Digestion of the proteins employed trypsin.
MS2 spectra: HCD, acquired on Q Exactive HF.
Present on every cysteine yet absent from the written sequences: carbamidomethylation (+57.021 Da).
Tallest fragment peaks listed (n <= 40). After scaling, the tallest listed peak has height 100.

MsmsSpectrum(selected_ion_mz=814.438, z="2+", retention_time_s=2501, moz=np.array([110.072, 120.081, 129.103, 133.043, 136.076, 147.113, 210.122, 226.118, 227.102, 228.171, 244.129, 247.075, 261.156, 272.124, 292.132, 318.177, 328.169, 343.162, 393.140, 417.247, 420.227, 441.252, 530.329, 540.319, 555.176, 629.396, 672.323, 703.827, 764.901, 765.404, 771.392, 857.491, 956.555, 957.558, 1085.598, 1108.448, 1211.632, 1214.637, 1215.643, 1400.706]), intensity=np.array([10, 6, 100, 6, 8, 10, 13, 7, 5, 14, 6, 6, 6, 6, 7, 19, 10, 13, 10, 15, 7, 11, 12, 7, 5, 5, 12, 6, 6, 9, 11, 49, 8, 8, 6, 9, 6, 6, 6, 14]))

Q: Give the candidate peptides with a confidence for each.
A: VKDAEEVPMVLVGNK [0.99]

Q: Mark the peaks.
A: y1 at 147.113; y2 at 261.156; y3 at 318.177; y4 at 417.247; y5 at 530.329; y6 at 629.396; y8 at 857.491; y9 at 956.555; y10 at 1085.598; y11 at 1214.637; y13 at 1400.706; y14++ at 764.901; b2 at 228.171; b6 at 672.323; b7 at 771.392; b11 at 1211.632; y1-H2O at 129.103; y2-NH3 at 244.129; internal VPM at 328.169; internal PMVL at 441.252; internal PMVLV at 540.319; y14++ isotope at 765.404; y9 isotope at 957.558; y11 isotope at 1215.643